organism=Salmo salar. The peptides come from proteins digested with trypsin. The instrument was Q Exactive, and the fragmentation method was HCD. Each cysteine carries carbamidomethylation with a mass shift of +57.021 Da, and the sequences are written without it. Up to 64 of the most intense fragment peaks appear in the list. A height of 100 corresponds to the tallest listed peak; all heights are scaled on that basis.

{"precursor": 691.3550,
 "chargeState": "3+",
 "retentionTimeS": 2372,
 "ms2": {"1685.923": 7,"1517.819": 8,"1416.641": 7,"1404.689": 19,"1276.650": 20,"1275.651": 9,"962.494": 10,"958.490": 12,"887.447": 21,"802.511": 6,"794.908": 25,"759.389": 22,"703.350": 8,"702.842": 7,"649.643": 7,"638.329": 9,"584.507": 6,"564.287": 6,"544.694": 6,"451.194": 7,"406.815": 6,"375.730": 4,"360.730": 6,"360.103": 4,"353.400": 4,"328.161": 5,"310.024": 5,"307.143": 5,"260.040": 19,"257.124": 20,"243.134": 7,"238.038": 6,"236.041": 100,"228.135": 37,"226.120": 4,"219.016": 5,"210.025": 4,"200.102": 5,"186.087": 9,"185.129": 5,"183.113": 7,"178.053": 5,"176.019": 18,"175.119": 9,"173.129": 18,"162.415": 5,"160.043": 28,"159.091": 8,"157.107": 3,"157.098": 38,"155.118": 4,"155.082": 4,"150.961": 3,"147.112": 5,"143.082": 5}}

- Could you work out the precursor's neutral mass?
  With 1.00728 as the proton mass, (m/z − 1.00728) × 3 = 2071.043 Da.

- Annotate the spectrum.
  147.112 (y(1)) | 307.143 (y(2)) | 451.194 (y(4)) | 564.287 (y(5)) | 962.494 (y(9)) | 1275.651 (y(12)) | 638.329 (y(12)++) | 1404.689 (y(13)) | 702.842 (y(13)++) | 759.389 (y(14)++) | 794.908 (y(15)++) | 887.447 (y(17)++) | 958.490 (y(19)++) | 157.098 (b(2)) | 228.135 (b(3)) | 200.102 (int(AAG)) | 257.124 (int(AGQ)) | 328.161 (int(AAGQ)) | 703.350 (y(13)++ isotope)

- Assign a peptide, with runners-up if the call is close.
  1. GVAAGQALEAELNRAGLGSCK (very strong)

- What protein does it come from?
  17-beta-hydroxysteroid dehydrogenase 14 (DHB14, B5X892), residues 43 to 63.

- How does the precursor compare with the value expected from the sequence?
  Referenced to the computed m/z of 691.3566, the error is -2.3 ppm.